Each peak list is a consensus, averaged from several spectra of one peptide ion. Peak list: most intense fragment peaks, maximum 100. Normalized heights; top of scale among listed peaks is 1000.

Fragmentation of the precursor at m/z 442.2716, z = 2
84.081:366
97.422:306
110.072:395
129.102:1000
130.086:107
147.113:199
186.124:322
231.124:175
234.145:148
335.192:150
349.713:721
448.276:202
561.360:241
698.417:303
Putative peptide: GKHIITSK
How sure: 99%
Elemental formula: C39H70N12O11
Calculated mass: 882.5287 Da
Explained intensity: 90%
From protein: Cysteine desulfurase IscS (iscS, P0A6B7)
Residues: 94-101
Organism: Escherichia coli
Residues the ladder does not order: G1-K2
Interpreted peaks: immonium K-NH3 (84.081), immonium H (110.072), y1-H2O (129.102), y1-NH3 (130.086), y1 (147.113), b2 (186.124), y2 (234.145), y3 (335.192), y6++ (349.713), y4 (448.276), y5 (561.360), y6 (698.417)

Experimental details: The origin of the sample is Escherichia coli. The method of fragmentation was HCD.